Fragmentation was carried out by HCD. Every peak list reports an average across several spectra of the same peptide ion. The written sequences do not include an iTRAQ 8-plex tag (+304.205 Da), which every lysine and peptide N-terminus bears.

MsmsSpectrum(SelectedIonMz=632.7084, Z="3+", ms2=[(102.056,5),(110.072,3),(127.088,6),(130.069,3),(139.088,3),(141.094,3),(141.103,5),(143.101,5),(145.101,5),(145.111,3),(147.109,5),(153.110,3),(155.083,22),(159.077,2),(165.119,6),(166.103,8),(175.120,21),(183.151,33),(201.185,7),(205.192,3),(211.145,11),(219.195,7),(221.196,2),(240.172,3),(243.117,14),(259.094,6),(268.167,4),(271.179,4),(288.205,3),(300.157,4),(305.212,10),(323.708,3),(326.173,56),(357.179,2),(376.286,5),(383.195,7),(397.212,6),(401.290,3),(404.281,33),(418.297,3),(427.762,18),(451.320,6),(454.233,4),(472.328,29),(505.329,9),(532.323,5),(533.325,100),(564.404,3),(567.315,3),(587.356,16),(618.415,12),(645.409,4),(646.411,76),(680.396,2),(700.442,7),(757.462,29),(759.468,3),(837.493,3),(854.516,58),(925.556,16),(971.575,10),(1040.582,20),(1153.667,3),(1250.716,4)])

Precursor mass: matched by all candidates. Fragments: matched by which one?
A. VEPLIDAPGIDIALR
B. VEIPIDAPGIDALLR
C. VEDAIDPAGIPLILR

VEIPIDAPGIDALLR, labeled B.

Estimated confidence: 99%
Peak labels:
102.056 → E immonium
127.088 → internal PG-CO
155.083 → internal PG
175.120 → y1
183.151 → internal IP-CO
211.145 → internal IP
268.167 → internal PGI
271.179 → y2-NH3
288.205 → y2
300.157 → internal IDA
305.212 → cleaved tag
326.173 → internal PID
357.179 → internal GIDA
376.286 → a1
383.195 → internal PGID
397.212 → internal PIDA
401.290 → y3
404.281 → b1
427.762 → y8²⁺
454.233 → internal PGIDA
472.328 → y4
505.329 → a2
533.325 → b2
567.315 → internal PGIDAL
587.356 → y5
618.415 → a3
646.411 → b3
700.442 → y6
757.462 → y7
837.493 → y8-NH3
854.516 → y8
925.556 → y9
971.575 → b6
1040.582 → y10
1153.667 → y11
1250.716 → y12